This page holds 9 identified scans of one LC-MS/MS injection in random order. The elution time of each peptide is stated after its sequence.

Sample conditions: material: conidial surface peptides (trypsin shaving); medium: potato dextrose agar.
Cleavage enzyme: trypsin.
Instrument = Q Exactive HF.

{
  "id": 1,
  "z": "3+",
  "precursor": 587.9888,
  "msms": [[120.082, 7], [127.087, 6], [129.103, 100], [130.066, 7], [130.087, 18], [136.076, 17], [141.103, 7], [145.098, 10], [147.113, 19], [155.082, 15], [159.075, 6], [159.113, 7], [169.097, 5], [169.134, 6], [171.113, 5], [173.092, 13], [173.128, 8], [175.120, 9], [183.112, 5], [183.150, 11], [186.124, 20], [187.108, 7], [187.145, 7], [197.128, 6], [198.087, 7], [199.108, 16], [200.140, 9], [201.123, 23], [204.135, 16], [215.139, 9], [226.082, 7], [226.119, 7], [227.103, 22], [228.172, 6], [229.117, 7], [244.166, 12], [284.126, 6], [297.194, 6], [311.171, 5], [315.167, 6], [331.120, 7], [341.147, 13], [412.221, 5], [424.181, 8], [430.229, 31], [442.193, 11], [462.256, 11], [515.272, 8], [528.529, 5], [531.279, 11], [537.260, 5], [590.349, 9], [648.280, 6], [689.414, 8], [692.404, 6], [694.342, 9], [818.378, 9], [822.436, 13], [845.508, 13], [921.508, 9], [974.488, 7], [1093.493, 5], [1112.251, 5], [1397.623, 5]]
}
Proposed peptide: DM[+15.9949]RQTVAVGVVKSVEK, 99%
Interpreted peaks: {"y(1)-H2O": 129.103, "y(2)-NH3^2+": 130.066, "y(1)-NH3": 130.087, "y(1)": 147.113, "y(4)": 462.256, "y(5)": 590.349, "b(5)": 648.280, "y(6)": 689.414, "b(7)": 818.378, "y(8)": 845.508, "b(9)": 974.488}
RT: 40.6 min

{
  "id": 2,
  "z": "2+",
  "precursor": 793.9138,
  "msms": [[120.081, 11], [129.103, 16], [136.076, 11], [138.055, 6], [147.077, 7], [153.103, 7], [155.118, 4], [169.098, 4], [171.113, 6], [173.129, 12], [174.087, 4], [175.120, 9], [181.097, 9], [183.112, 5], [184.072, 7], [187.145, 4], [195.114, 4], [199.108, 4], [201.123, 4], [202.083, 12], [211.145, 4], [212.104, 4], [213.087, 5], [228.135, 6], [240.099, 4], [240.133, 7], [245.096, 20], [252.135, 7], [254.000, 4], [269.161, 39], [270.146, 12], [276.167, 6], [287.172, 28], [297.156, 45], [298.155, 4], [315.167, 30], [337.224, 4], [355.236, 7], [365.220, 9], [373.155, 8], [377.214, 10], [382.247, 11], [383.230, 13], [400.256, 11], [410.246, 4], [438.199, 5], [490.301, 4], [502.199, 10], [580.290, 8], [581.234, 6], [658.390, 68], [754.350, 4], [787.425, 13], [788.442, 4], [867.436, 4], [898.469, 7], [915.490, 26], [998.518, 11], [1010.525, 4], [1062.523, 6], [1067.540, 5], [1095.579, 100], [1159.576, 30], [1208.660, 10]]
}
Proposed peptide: GGSILPM[+15.9949]QEPALTTR, 99%
Interpreted peaks: {"a(3)": 174.087, "y(1)": 175.120, "b(3)-H2O": 184.072, "b(3)": 202.083, "y(2)": 276.167, "a(4)": 287.172, "b(4)-H2O": 297.156, "b(4)": 315.167, "int. PM[+15.9949]Q": 373.155, "y(3)": 377.214, "int. PALT": 383.230, "b(5)-H2O": 410.246, "y(4)": 490.301, "int. PM[+15.9949]QE": 502.199, "y(10)^2+": 580.290, "y(6)": 658.390, "y(7)": 787.425, "y(8)-NH3": 898.469, "y(8)": 915.490, "y(9)": 1062.523, "y(10)-CH4SO": 1095.579, "y(10)": 1159.576, "y(11)-CH4SO": 1208.660}
RT: 44.9 min

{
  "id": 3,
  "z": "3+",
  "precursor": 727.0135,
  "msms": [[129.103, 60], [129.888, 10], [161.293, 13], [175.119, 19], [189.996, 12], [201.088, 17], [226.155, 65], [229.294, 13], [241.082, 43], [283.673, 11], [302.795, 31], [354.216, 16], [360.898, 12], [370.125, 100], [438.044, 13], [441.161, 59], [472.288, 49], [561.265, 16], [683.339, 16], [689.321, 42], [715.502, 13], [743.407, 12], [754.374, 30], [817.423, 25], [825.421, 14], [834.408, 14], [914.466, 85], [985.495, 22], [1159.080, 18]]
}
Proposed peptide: [-17.0265]-QEEAAPKQEEAAPKQEQER, 99%
Interpreted peaks: {"y(1)": 175.119, "int. EA": 201.088, "int. PK": 226.155, "b(2)": 241.082, "int. PKQ": 354.216, "b(3)": 370.125, "b(4)": 441.161, "y(4)": 561.265, "int. PKQEEA": 683.339, "y(5)": 689.321, "y(6)": 817.423, "y(14)-H2O^2+": 825.421, "y(14)^2+": 834.408, "y(7)": 914.466, "y(8)": 985.495}
RT: 21.9 min

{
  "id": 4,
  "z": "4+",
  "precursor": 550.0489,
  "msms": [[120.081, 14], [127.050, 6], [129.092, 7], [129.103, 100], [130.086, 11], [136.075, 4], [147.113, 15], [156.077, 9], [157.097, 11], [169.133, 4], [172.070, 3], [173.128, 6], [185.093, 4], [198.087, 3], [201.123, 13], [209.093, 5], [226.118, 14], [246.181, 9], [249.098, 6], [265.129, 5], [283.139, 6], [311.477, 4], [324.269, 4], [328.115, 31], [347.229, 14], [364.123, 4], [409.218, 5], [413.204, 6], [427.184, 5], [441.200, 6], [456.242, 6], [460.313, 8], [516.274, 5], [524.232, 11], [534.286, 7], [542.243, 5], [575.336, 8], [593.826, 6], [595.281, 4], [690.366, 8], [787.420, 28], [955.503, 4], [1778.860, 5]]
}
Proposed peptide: GVGNKGNANVRFPVPDDITVK, 99%
Interpreted peaks: {"Imm-F": 120.081, "a(2)": 129.103, "y(1)-NH3": 130.086, "y(1)": 147.113, "b(2)": 157.097, "int. GN": 172.070, "int. TV-CO": 173.128, "int. TV": 201.123, "y(2)": 246.181, "int. PDD": 328.115, "y(3)": 347.229, "int. VPDD": 427.184, "int. PDDI": 441.200, "b(10)^2+": 456.242, "y(4)": 460.313, "int. PVPDD": 524.232, "b(11)^2+": 534.286, "int. PDDIT": 542.243, "y(5)": 575.336, "y(6)": 690.366, "y(7)": 787.420}
RT: 47.8 min

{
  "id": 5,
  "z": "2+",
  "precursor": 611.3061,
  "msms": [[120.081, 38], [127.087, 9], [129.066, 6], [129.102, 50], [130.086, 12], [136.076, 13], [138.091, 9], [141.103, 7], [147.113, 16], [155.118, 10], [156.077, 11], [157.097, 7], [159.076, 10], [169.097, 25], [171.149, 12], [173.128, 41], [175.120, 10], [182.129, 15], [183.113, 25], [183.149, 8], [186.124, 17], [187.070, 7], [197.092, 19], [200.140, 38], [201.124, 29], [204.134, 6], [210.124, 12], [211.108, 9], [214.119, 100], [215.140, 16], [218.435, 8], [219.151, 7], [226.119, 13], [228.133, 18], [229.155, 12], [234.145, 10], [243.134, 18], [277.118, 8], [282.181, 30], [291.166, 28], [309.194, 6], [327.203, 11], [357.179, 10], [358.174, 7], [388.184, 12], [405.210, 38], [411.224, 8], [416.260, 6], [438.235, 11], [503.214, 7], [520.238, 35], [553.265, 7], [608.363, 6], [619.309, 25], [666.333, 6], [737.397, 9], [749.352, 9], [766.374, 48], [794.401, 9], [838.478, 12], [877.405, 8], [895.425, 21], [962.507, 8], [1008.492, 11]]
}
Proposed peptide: VNLEFVDNGSK, 90%
Interpreted peaks: {"Imm-F": 120.081, "y(1)-H2O": 129.102, "y(1)-NH3": 130.086, "y(1)": 147.113, "a(2)": 186.124, "b(2)-NH3": 197.092, "int. NL-CO": 200.140, "b(2)": 214.119, "int. LE-CO": 215.140, "int. NL": 228.133, "y(2)": 234.145, "int. LE": 243.134, "int. EF": 277.118, "y(3)": 291.166, "b(3)-H2O": 309.194, "b(3)": 327.203, "int. NLE": 357.179, "y(4)-NH3": 388.184, "y(4)": 405.210, "b(4)-H2O": 438.235, "y(5)-NH3": 503.214, "y(5)": 520.238, "y(10)-NH3^2+": 553.265, "y(6)": 619.309, "y(7)-NH3": 749.352, "y(7)": 766.374, "y(8)-H2O": 877.405, "y(8)": 895.425, "y(9)": 1008.492}
RT: 44.3 min

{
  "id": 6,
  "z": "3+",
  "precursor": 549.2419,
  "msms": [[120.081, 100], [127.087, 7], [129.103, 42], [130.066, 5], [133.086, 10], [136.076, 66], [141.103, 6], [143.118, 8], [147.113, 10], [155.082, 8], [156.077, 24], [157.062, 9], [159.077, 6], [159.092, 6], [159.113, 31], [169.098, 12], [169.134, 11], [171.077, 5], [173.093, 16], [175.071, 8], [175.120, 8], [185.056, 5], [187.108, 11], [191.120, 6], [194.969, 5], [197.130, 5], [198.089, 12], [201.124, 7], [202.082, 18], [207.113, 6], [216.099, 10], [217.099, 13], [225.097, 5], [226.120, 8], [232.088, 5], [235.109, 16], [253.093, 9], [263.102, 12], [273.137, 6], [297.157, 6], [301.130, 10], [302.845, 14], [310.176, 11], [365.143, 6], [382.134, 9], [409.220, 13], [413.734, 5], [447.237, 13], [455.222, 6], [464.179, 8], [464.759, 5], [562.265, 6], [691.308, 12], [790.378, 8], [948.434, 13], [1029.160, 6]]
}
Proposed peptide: FDSNYASAVEDHYK, 99%
Interpreted peaks: {"Imm-F": 120.081, "y(1)-H2O": 129.103, "Imm-Y": 136.076, "y(1)": 147.113, "a(2)": 235.109, "b(2)": 263.102, "y(2)": 310.176, "int. EDH": 382.134, "y(3)": 447.237, "b(4)": 464.179, "y(4)": 562.265, "y(5)": 691.308, "y(6)": 790.378}
RT: 42.1 min

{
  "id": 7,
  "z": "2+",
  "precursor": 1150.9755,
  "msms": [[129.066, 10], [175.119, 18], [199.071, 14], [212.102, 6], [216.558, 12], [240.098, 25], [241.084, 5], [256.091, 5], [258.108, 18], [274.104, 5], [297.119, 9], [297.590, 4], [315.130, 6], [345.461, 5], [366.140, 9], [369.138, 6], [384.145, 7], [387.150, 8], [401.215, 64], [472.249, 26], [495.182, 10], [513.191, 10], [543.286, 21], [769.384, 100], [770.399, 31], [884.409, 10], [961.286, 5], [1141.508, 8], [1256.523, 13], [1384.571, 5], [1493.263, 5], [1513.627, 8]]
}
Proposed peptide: EQGSEQEEQDEQDPEAAPER, 99%
Interpreted peaks: {"y(1)": 175.119, "b(2)-H2O": 240.098, "b(2)-NH3": 241.084, "int. GSE-H2O": 256.091, "b(2)": 258.108, "int. GSE": 274.104, "b(3)-H2O": 297.119, "b(3)": 315.130, "int. EQE-H2O": 369.138, "b(4)-H2O": 384.145, "int. EQE": 387.150, "y(3)": 401.215, "y(4)": 472.249, "b(5)-H2O": 513.191, "y(5)": 543.286, "y(7)": 769.384, "y(8)": 884.409, "y(10)": 1141.508, "y(11)": 1256.523, "y(12)": 1384.571, "y(13)": 1513.627}
RT: 22.5 min

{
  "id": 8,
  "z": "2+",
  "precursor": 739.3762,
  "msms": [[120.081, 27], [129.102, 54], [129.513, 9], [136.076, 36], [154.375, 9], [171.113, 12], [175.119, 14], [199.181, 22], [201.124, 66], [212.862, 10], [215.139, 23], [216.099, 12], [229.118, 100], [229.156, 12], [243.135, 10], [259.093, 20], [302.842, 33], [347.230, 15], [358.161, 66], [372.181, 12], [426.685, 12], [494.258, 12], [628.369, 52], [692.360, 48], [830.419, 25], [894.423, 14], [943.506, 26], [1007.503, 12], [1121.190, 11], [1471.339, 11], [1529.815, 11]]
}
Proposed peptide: VEEIISDPTM[+15.9949]SLK, 99%
Interpreted peaks: {"y(1)-H2O": 129.102, "a(2)": 201.124, "int. EI-CO": 215.139, "b(2)": 229.118, "int. EI": 243.135, "int. EE": 259.093, "y(3)": 347.230, "b(3)": 358.161, "y(4)": 494.258, "y(6)-CH4SO": 628.369, "y(6)": 692.360, "y(8)-CH4SO": 830.419, "y(8)": 894.423, "y(9)-CH4SO": 943.506, "y(9)": 1007.503}
RT: 44.4 min

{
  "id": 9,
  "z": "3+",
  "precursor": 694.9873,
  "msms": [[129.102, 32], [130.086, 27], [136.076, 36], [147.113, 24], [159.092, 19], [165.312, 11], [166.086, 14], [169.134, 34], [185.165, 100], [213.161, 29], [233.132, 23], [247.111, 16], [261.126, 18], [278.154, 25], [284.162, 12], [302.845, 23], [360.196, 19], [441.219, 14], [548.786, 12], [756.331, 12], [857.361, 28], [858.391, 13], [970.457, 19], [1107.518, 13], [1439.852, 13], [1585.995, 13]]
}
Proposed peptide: LVM[+15.9949]LSDWDHLTGEEYMK, 99%
Interpreted peaks: {"y(1)-H2O": 129.102, "y(1)-NH3": 130.086, "Imm-Y": 136.076, "y(1)": 147.113, "Imm-W": 159.092, "a(2)": 185.165, "b(2)": 213.161, "int. VM[+15.9949]": 247.111, "y(2)-NH3": 261.126, "y(2)": 278.154, "b(3)": 360.196, "y(3)": 441.219, "y(6)": 756.331, "y(8)": 970.457, "y(9)": 1107.518}
RT: 55.6 min